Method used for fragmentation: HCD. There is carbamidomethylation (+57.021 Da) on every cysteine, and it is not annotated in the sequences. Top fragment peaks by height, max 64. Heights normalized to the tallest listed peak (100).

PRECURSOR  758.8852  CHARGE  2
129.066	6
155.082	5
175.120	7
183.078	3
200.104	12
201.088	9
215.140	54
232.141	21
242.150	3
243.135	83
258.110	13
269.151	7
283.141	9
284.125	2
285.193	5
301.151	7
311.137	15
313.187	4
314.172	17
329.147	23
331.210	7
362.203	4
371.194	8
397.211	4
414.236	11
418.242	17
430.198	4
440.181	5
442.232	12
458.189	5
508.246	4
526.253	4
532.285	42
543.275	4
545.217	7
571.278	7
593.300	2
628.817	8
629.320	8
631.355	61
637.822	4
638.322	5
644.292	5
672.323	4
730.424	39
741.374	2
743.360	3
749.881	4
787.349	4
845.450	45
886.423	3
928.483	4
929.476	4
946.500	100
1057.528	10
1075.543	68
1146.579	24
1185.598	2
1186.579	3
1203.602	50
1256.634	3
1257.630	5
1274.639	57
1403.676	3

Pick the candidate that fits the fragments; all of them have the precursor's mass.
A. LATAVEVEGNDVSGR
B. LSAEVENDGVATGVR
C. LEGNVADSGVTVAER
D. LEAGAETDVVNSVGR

The answer is LEAGAETDVVNSVGR, option D. Matched b and y ions: 4 for A, 6 for B, 5 for C and 23 for D.

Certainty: very high
Peak identities:
m/z 175.12: y(1)
m/z 232.14: y(2)
m/z 331.21: y(3)
m/z 418.24: y(4)
m/z 532.29: y(5)
m/z 631.36: y(6)
m/z 730.42: y(7)
m/z 845.45: y(8)
m/z 946.50: y(9)
m/z 1075.54: y(10)
m/z 1146.58: y(11)
m/z 1203.60: y(12)
m/z 1274.64: y(13)
m/z 637.82: y(13)++
m/z 1403.68: y(14)
m/z 243.14: b(2)
m/z 314.17: b(3)
m/z 371.19: b(4)
m/z 442.23: b(5)
m/z 571.28: b(6)
m/z 672.32: b(7)
m/z 787.35: b(8)
m/z 886.42: b(9)
m/z 928.48: y(9)-H2O
m/z 929.48: y(9)-NH3
m/z 1057.53: y(10)-H2O
m/z 1185.60: y(12)-H2O
m/z 593.30: y(12)-H2O++
m/z 1256.63: y(13)-H2O
m/z 628.82: y(13)-H2O++
m/z 215.14: a(2)
m/z 414.24: a(5)
m/z 749.88: precursor-H2O++
m/z 129.07: internal-AG
m/z 183.08: internal-EA-H2O
m/z 200.10: internal-AGA
m/z 201.09: internal-EA
m/z 258.11: internal-EAG
m/z 283.14: internal-VNS-H2O
m/z 301.15: internal-VNS
m/z 313.19: internal-VVN
m/z 329.15: internal-EAGA
m/z 629.32: y(13)-H2O++ isotope
m/z 638.32: y(13)++ isotope
m/z 1257.63: y(13)-H2O isotope